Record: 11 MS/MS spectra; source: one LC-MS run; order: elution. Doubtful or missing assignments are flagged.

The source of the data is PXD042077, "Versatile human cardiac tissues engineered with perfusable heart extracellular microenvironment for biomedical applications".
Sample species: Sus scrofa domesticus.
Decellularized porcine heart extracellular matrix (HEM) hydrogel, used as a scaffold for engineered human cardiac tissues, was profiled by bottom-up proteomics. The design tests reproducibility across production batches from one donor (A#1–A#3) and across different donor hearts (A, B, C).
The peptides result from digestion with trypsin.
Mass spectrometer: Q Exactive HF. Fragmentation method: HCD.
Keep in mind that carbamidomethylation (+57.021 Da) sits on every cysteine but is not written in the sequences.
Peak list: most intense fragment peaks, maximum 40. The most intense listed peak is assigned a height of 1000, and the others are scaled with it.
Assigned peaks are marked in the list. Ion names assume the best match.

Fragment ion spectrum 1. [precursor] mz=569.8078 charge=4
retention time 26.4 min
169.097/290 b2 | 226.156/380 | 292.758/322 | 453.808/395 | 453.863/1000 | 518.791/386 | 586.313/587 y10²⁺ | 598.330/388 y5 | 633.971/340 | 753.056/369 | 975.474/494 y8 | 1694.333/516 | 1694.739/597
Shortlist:
* APPKKPDNKEPVVYDTHVNK, probability 0.60

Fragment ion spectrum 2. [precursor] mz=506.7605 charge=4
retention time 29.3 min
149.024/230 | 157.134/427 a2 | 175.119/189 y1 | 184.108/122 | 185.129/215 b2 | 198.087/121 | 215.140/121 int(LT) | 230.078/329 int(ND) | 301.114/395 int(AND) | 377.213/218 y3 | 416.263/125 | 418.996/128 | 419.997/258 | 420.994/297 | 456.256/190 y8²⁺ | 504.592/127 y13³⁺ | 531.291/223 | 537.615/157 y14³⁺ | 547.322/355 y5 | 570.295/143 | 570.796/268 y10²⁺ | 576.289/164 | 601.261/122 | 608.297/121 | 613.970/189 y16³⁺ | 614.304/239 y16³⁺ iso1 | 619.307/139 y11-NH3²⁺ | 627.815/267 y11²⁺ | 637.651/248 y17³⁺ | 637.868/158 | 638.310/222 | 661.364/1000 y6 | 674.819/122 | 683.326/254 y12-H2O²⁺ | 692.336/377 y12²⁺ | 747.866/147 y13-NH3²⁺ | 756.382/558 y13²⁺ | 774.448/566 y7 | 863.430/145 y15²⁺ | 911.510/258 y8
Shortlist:
* LANDVKENNDHLNGLTTR, probability 0.99

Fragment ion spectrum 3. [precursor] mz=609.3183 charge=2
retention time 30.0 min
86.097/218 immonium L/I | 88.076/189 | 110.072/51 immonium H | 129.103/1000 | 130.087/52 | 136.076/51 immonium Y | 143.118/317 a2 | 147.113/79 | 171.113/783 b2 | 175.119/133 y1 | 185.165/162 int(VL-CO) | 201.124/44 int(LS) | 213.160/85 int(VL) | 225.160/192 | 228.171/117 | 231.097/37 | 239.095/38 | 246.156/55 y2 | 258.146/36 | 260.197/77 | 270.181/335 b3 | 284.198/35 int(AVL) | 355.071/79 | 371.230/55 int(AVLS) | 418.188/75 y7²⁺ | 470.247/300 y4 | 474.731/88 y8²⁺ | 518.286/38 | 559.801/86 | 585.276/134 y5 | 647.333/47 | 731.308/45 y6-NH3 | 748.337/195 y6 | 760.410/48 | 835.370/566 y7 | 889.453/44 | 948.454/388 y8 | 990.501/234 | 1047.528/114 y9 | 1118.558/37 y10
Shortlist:
* VAVLSYDSHAR, probability 0.99

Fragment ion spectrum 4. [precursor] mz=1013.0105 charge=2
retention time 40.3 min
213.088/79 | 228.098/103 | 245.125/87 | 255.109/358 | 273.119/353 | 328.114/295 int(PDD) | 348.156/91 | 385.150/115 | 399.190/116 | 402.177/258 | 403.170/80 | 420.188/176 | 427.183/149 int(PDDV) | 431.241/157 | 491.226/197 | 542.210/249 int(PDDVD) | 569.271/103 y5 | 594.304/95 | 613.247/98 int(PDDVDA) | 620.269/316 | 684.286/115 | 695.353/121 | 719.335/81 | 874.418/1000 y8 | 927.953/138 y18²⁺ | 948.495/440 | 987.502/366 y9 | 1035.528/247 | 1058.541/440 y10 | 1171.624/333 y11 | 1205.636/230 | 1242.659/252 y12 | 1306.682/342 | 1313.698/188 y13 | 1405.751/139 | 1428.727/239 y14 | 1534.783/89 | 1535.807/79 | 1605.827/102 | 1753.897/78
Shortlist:
* GIPDDVDAALALPAHSYSGR, probability 0.90

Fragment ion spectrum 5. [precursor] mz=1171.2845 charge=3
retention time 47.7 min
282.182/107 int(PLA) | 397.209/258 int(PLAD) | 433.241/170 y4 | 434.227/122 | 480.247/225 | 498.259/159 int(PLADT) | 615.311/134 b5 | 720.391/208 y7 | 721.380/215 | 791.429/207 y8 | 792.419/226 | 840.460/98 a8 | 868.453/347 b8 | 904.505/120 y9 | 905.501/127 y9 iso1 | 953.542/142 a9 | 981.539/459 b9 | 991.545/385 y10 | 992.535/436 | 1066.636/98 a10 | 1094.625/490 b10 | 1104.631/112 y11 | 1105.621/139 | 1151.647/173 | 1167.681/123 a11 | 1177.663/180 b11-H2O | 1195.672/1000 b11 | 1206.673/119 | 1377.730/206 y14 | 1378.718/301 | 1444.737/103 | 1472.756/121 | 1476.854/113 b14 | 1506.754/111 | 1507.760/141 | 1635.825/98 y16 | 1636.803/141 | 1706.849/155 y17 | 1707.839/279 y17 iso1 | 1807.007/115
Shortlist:
* SLREEGPVILTPLADTIAEEGDTISLASSITNAK, probability 0.90

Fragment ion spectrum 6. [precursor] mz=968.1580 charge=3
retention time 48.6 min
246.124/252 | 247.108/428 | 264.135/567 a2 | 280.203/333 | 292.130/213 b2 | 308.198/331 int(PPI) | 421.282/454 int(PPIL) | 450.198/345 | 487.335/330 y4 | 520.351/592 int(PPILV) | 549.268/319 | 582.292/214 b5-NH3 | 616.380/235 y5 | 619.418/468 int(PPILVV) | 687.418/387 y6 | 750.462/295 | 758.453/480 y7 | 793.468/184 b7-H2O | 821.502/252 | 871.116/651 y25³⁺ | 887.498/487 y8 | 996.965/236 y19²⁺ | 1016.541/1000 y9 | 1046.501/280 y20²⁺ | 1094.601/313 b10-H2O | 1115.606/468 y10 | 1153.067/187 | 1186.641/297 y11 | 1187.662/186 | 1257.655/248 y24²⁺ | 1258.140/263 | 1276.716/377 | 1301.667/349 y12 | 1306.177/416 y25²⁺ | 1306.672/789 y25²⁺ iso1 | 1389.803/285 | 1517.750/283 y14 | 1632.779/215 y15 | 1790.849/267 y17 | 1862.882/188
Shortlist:
* QYPPILVVMASADSEDAVEEAAEALRK, probability 0.99

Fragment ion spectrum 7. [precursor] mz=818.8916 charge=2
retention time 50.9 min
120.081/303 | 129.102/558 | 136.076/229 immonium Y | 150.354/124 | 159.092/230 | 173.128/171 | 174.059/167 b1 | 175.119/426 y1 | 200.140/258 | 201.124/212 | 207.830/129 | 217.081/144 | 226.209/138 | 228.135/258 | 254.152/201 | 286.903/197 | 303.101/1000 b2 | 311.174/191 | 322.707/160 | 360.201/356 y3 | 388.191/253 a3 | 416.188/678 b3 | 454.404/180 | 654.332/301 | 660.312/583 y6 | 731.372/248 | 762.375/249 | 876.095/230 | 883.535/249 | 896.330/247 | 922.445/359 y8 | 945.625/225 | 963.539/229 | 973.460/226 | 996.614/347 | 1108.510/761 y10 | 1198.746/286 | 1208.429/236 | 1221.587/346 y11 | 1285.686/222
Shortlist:
* [Acetyl]-MELLGEYVGQDGQR, probability 0.99

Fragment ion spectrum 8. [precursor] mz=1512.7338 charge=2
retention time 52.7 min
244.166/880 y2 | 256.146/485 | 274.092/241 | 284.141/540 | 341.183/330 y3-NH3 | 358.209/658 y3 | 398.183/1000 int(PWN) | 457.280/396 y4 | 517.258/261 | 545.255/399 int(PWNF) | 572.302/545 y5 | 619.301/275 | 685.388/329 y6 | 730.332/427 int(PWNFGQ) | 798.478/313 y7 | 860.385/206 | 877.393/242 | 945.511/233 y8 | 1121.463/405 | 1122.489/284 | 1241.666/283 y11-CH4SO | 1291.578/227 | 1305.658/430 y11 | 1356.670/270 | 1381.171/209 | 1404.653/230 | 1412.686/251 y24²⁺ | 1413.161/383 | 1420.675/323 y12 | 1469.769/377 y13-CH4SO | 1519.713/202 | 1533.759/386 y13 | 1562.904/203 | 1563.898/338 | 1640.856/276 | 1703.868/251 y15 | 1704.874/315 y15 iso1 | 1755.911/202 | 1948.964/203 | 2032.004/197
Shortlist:
* SIPWNFGQFEDGILDSCLM[Oxidation]LLDVNPK, probability 0.90

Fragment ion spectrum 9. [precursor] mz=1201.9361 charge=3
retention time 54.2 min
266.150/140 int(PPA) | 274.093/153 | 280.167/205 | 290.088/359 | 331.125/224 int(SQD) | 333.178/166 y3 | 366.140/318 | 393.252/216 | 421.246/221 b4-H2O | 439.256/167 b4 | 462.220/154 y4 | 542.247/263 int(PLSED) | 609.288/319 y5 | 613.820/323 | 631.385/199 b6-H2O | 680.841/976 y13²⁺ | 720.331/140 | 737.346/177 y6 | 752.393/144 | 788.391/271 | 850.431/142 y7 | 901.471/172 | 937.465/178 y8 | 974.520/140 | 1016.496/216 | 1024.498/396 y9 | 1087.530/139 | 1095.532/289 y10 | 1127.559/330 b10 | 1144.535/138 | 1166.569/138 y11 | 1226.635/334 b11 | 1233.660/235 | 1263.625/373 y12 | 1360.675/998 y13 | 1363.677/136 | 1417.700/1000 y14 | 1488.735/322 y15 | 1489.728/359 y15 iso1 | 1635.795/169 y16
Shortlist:
* EPVLPLSEDFVLDALSQDFAGPPAASSLQFEDAK, probability 0.99

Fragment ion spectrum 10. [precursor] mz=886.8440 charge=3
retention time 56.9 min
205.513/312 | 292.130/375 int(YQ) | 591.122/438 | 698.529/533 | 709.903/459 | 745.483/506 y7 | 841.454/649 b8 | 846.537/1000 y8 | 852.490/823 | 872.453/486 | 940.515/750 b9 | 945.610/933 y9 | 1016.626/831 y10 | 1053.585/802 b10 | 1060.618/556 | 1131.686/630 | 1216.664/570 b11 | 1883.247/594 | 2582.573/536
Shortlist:
* VKLDQAGEVLYQALNAVTTAILTVK, probability 0.90

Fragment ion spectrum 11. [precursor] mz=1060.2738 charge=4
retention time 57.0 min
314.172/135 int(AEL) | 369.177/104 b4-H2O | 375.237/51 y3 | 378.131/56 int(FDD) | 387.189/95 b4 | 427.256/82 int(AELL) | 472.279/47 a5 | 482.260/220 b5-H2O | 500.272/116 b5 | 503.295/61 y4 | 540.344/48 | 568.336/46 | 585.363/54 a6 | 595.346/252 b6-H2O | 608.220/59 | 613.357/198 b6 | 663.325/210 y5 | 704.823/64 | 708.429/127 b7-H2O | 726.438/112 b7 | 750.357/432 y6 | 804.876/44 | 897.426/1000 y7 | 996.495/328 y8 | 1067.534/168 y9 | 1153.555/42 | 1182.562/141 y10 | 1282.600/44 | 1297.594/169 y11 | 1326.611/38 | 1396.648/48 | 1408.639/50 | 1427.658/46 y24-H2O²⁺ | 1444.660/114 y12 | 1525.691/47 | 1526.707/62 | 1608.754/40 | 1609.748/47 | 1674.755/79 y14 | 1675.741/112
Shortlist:
* SVAELLIIEAPTEFVEHLEDQTVTEFDDAVFSCQLSR, probability 0.90